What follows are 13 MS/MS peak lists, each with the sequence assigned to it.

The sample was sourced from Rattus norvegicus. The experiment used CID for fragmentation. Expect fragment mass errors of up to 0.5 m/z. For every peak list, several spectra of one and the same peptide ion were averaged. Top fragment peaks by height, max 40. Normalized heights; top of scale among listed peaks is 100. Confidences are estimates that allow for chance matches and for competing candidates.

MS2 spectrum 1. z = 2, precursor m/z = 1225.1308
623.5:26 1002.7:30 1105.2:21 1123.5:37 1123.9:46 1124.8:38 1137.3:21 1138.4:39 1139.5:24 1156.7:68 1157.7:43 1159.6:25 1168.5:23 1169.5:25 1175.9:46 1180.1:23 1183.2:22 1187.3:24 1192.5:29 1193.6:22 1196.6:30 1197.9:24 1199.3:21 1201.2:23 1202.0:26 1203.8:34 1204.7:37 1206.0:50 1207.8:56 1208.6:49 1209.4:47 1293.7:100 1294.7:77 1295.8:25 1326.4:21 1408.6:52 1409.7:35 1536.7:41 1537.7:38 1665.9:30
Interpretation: LSVEQNLEKDGISNWLGFMLR
Conf.: probable, 90%
Alternatives: none
Elemental formula: C109H173N29O33S; Explained intensity: 44%; Bonds covered: 7 of 20
Marked peaks:
* 623.5 = y5
* 1123.9 = y9
* 1124.8 = y9 isotope
* 1156.7 = b10
* 1157.7 = b10 isotope
* 1159.6 = y20-H2O++
* 1168.5 = y20++
* 1293.7 = y11
* 1294.7 = y11 isotope
* 1408.6 = y12
* 1409.7 = y12 isotope
* 1536.7 = y13
* 1537.7 = y13 isotope
* 1665.9 = y14

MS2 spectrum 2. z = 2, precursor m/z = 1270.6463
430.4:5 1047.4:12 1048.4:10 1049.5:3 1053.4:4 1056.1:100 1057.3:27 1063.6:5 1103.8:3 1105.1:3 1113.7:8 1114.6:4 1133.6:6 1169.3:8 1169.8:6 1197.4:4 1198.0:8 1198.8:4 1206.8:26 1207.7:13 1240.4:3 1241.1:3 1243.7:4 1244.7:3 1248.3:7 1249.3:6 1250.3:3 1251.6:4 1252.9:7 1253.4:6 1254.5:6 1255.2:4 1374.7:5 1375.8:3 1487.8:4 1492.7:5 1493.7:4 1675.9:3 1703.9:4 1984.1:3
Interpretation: KWDPFYSEILGRPTTLAETMGK
Conf.: probable, 90%
Alternatives: none
Elemental formula: C116H178N28O34S; Explained intensity: 56%; Bonds covered: 8 of 21
Marked peaks:
* 1047.4 = y19-H2O++ or y19-NH3++
* 1053.4 = b8
* 1056.1 = y19++
* 1113.7 = y20++
* 1169.3 = b20++
* 1206.8 = y21++
* 1243.7 = y12-H2O
* 1244.7 = y12-H2O isotope
* 1251.6 = a10
* 1374.7 = y13
* 1375.8 = y13 isotope
* 1487.8 = y14
* 1492.7 = b12
* 1493.7 = b12 isotope
* 1703.9 = y16

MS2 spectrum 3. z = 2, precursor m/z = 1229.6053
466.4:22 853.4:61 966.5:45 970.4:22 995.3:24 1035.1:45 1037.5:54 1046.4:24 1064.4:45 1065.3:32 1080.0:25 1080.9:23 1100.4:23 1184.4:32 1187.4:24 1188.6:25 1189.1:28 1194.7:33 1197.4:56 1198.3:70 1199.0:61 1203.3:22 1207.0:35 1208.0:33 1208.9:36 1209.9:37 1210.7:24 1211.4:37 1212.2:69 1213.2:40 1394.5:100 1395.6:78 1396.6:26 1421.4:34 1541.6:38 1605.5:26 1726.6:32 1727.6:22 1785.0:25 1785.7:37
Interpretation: IWGLFDGQM(ox)PLFAITDTEM(ox)IK
Conf.: probable, 90%
Alternatives: none
Elemental formula: C113H172N24O33S2; Explained intensity: 44%; Bonds covered: 9 of 20
Marked peaks:
* 853.4 = y7
* 966.5 = y8
* 995.3 = y17++
* 1037.5 = y9
* 1046.4 = b9-H2O
* 1064.4 = b9
* 1065.3 = b9 isotope
* 1080.0 = y19++
* 1184.4 = y10
* 1394.5 = y12
* 1395.6 = y12 isotope
* 1421.4 = b12
* 1541.6 = y13
* 1605.5 = b14
* 1726.6 = y15
* 1727.6 = y15 isotope

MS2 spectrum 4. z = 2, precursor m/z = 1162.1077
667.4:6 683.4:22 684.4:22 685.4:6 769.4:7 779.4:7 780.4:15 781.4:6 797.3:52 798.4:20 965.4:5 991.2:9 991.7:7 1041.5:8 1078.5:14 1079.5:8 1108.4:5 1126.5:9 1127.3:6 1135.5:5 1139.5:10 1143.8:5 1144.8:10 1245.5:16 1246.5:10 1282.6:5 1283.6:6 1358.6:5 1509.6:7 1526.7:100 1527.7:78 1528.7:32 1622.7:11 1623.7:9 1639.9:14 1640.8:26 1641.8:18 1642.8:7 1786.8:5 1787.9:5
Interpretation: LNDGHFIPALGFGTSIPNEVPK
Conf.: probable, 90%
Alternatives: none
Elemental formula: C107H163N27O31; Explained intensity: 66%; Bonds covered: 8 of 21
Marked peaks:
* 667.4 = b6-NH3
* 683.4 = y6
* 769.4 = a7
* 780.4 = b7-NH3
* 781.4 = b7-NH3 isotope
* 797.3 = b7
* 798.4 = b7 isotope
* 965.4 = b9
* 991.2 = y19++ or b19++
* 1041.5 = y10
* 1078.5 = b10
* 1079.5 = b10 isotope
* 1135.5 = b11
* 1245.5 = y12
* 1246.5 = y12 isotope
* 1282.6 = b12
* 1358.6 = y13
* 1509.6 = b15-H2O
* 1526.7 = y15
* 1622.7 = b16-H2O
* 1623.7 = b16-H2O isotope
* 1639.9 = y16
* 1640.8 = b16
* 1641.8 = b16 isotope
* 1786.8 = y17
* 1787.9 = y17 isotope

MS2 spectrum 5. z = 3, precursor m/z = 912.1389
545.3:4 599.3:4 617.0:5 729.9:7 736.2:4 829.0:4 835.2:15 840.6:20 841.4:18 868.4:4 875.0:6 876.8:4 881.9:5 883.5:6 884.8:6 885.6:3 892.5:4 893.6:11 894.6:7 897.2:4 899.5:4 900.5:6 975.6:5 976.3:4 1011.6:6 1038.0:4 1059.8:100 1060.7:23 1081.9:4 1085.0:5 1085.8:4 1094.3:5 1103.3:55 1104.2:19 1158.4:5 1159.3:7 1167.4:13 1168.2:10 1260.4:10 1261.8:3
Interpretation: LTWESPADAPWLGTVLHVALEC(cam)LR
Conf.: probable, 90%
Alternatives: none
Elemental formula: C125H192N32O35S; Explained intensity: 48%; Bonds covered: 6 of 23
Marked peaks:
* 599.3 = b5-H2O
* 835.2 = y22-H2O+++ or y22-NH3+++
* 900.5 = b8
* 975.6 = y17++
* 1059.8 = y19++
* 1103.3 = y20++
* 1167.4 = y21++
* 1260.4 = y22++

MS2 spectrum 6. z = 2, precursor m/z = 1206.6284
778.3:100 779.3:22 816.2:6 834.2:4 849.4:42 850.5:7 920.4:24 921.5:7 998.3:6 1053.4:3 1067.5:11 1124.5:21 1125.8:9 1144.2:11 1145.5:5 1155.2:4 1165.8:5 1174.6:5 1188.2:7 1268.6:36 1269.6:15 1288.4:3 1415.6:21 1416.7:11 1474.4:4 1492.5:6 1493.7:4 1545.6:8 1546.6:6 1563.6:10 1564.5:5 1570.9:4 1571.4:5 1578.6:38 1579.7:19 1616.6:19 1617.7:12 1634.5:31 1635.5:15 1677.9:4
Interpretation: LLLM(ox)M(ox)TVYFGSGFAAPFFIVR
Conf.: probable, 90%
Alternatives: none
Elemental formula: C117H174N24O27S2; Explained intensity: 86%; Bonds covered: 8 of 20
Marked peaks:
* 778.3 = y6
* 779.3 = y6 isotope
* 816.2 = b7-H2O
* 834.2 = b7
* 849.4 = y7
* 850.5 = y7 isotope
* 920.4 = y8
* 921.5 = y8 isotope
* 1067.5 = y9
* 1124.5 = y10
* 1268.6 = y12
* 1269.6 = y12 isotope
* 1288.4 = b11
* 1415.6 = y13
* 1416.7 = y13 isotope
* 1492.5 = b13
* 1493.7 = b13 isotope
* 1545.6 = b14-H2O
* 1563.6 = b14
* 1564.5 = b14 isotope
* 1578.6 = y14
* 1579.7 = y14 isotope
* 1616.6 = b15-H2O
* 1617.7 = b15-H2O isotope
* 1634.5 = b15
* 1635.5 = b15 isotope

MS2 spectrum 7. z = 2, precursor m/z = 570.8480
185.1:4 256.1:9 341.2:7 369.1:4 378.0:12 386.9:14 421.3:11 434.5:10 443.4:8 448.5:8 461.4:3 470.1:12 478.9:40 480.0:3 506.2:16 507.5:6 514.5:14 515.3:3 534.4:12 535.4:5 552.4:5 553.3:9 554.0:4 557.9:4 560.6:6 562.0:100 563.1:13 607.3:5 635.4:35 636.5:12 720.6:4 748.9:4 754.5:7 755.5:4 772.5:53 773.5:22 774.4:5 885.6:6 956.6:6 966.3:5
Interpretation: LAALHTLFVR
Conf.: confident, 99%
Alternatives: none
Elemental formula: C54H89N15O12; Explained intensity: 81%; Bonds covered: 7 of 9
Marked peaks:
* 185.1 = b2
* 256.1 = b3
* 341.2 = a4
* 378.0 = y6-H2O++
* 386.9 = y6++
* 421.3 = y3
* 434.5 = b8++ or y7-H2O++
* 443.4 = y7++
* 478.9 = y8++
* 506.2 = b5
* 514.5 = y9++
* 534.4 = y4
* 535.4 = y4 isotope
* 562.0 = p-H2O++
* 607.3 = b6
* 635.4 = y5
* 636.5 = y5 isotope
* 720.6 = b7
* 754.5 = y6-H2O
* 772.5 = y6
* 773.5 = y6 isotope
* 885.6 = y7
* 956.6 = y8

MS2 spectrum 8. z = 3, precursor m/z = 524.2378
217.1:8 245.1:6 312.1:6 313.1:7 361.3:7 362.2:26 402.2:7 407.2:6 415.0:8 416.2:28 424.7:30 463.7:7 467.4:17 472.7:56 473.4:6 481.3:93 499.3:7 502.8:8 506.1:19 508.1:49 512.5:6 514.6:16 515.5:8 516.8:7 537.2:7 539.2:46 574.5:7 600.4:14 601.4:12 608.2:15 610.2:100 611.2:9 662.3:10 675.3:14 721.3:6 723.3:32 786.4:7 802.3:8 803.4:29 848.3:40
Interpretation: LRDNYGELADCCAK
Conf.: probable, 90%
Alternatives: none
Elemental formula: C64H103N19O23S2; Explained intensity: 60%; Bonds covered: 6 of 13
Marked peaks:
* 362.2 = y7++
* 407.2 = y4-NH3
* 424.7 = b7++
* 472.7 = b8-H2O++ or b8-NH3++
* 481.3 = b8++
* 499.3 = b4
* 516.8 = b9++
* 537.2 = y10++
* 539.2 = y5
* 574.5 = b10++
* 610.2 = y6
* 611.2 = y6 isotope
* 662.3 = b5
* 723.3 = y7
* 848.3 = b7

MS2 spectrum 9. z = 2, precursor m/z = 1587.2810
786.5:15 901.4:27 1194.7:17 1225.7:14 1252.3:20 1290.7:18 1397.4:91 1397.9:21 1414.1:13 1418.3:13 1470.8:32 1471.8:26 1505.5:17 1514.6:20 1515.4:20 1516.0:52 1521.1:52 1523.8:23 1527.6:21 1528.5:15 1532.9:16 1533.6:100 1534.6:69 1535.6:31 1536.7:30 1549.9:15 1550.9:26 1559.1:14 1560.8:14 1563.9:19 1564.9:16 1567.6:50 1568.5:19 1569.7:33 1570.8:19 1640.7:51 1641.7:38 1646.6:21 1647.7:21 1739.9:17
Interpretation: MHAAYIRPGGVHQDLPLGLMDDIYEFSK
Conf.: probable, 90%
Alternatives: none
Elemental formula: C143H217N37O41S2; Explained intensity: 44%; Bonds covered: 6 of 27
Marked peaks:
* 901.4 = y7
* 1194.7 = b22++
* 1397.4 = b25++
* 1470.8 = b26++
* 1527.6 = y13
* 1528.5 = y13 isotope
* 1533.6 = b14
* 1534.6 = b14 isotope
* 1640.7 = y14
* 1641.7 = y14 isotope
* 1646.6 = b15
* 1647.7 = b15 isotope

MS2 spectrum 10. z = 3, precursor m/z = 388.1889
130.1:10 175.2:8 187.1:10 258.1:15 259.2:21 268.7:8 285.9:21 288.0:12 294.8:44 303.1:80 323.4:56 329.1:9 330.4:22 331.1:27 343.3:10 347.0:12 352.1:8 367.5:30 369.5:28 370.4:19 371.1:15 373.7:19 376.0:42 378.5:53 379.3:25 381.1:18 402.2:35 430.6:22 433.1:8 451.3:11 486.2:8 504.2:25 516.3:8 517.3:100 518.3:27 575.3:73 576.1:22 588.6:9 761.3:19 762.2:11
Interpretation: MTEAAAADVQR
Conf.: confident, 99%
Alternatives: none
Elemental formula: C46H79N15O18S; Explained intensity: 58%; Bonds covered: 8 of 10
Marked peaks:
* 175.2 = y1
* 259.2 = y4++
* 294.8 = y5++
* 303.1 = y2
* 323.4 = b7++
* 330.4 = y6++
* 381.1 = b8++
* 402.2 = y3
* 430.6 = b9++
* 433.1 = b4
* 504.2 = b5
* 516.3 = y10++
* 517.3 = y4
* 518.3 = y4 isotope
* 575.3 = b6
* 761.3 = b8
* 762.2 = b8 isotope

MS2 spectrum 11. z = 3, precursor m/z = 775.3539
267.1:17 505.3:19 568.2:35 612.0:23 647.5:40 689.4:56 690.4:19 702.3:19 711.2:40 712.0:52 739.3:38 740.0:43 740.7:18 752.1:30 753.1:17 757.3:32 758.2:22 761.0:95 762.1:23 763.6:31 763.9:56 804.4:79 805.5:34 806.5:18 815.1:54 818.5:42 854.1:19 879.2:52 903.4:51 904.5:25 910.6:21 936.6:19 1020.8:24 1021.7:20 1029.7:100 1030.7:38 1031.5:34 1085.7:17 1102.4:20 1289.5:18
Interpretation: HEWDKHGTC(cam)AAQVDALNSER
Conf.: confident, 99%
Alternatives: none
Elemental formula: C96H146N32O34S; Explained intensity: 67%; Bonds covered: 11 of 19
Marked peaks:
* 267.1 = b2
* 505.3 = y4
* 568.2 = b4
* 612.0 = b10++
* 647.5 = b11++
* 689.4 = y6
* 690.4 = y6 isotope
* 702.3 = b12-H2O++
* 711.2 = b12++
* 752.1 = b13-H2O++
* 761.0 = b13++
* 804.4 = y7
* 805.5 = y7 isotope
* 815.1 = y15++
* 818.5 = b14++
* 854.1 = b15++
* 879.2 = y16++
* 903.4 = y8
* 904.5 = y8 isotope
* 910.6 = b16++
* 936.6 = y17++
* 1029.7 = y18++
* 1031.5 = y9
* 1102.4 = y10

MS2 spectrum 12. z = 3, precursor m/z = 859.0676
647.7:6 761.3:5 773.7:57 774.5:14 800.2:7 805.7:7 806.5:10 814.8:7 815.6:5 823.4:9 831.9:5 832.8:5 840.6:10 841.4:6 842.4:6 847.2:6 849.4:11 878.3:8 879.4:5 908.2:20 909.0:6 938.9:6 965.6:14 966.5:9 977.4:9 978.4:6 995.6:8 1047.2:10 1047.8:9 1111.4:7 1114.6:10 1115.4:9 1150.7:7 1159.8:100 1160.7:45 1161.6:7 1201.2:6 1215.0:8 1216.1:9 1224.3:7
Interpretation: KEPGAYDWSSIVQHVC(cam)ELEGDR
Conf.: confident, 99%
Alternatives: none
Elemental formula: C111H167N31O38S; Explained intensity: 56%; Bonds covered: 9 of 21
Marked peaks:
* 761.3 = b7
* 773.7 = y20+++
* 814.8 = y14++
* 840.6 = b15-H2O++
* 849.4 = b15++
* 878.3 = y7
* 879.4 = y7 isotope
* 908.2 = y15++
* 965.6 = y16++
* 977.4 = y8
* 978.4 = y8 isotope
* 1047.2 = y17++
* 1114.6 = y9
* 1159.8 = y20++
* 1201.2 = b21++

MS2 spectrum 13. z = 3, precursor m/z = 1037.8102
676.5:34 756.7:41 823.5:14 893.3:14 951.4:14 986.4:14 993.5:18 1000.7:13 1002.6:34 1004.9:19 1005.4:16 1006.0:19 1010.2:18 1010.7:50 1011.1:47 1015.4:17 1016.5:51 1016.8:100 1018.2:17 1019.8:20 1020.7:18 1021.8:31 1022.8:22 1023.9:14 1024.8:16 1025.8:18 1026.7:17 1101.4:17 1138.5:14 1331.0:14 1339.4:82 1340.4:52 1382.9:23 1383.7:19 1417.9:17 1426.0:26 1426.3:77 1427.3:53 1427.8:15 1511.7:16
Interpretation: IM(ox)SSPWM(ox)QVC(cam)NSFPSLIDYFPGTHHK
Conf.: probable, 90%
Alternatives: none
Elemental formula: C140H203N35O40S3; Explained intensity: 38%; Bonds covered: 10 of 25
Marked peaks:
* 676.5 = y6
* 756.7 = y13++
* 823.5 = y7
* 893.3 = b15++ or y22+++
* 951.4 = y24+++
* 986.4 = y8
* 993.5 = b8
* 1006.0 = b17++
* 1010.7 = y17++
* 1101.4 = y9
* 1339.4 = y22++
* 1382.9 = y23++
* 1426.3 = y24++
* 1511.7 = y13